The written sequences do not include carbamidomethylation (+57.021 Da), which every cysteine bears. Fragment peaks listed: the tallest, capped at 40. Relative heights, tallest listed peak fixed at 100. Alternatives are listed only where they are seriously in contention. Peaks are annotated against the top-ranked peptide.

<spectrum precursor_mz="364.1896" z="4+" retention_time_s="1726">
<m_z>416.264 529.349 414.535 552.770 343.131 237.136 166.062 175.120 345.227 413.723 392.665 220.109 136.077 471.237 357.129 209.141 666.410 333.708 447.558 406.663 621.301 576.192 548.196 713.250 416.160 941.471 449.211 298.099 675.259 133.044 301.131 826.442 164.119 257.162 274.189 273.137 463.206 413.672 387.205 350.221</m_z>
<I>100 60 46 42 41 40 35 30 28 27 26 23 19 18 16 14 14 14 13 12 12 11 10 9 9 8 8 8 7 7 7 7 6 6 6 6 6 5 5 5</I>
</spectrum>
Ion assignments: {"immonium C(cam)": 133.044, "immonium Y": 136.077, "y1": 175.120, "internal VH-CO": 209.141, "internal VH": 237.136, "y2-NH3": 257.162, "internal HY-CO": 273.137, "y2": 274.189, "internal CH": 298.099, "internal HY": 301.131, "y6²⁺": 333.708, "y3": 345.227, "b3": 350.221, "y7²⁺": 413.723, "y10³⁺": 414.535, "internal HYD": 416.160, "y4": 416.264, "y11³⁺": 447.558, "b7²⁺": 463.206, "y8²⁺": 471.237, "y5": 529.349, "y9²⁺": 552.770, "internal HYDC": 576.192, "y10²⁺": 621.301, "y6": 666.410, "y7": 826.442, "y8": 941.471}
Match: IVHYDCHLAAVR
P(correct): 0.99
Mods: only the fixed ones
Chemical formula: C64H100N20O17S
Calculated monoisotopic mass: 1452.7296 Da
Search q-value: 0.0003
Peptide ends: one end was not made by the enzyme
Stretches of unproven order: none

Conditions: Proteins were subjected to digestion with trypsin. Fragmentation by HCD; spectra measured on Orbitrap Exploris 480.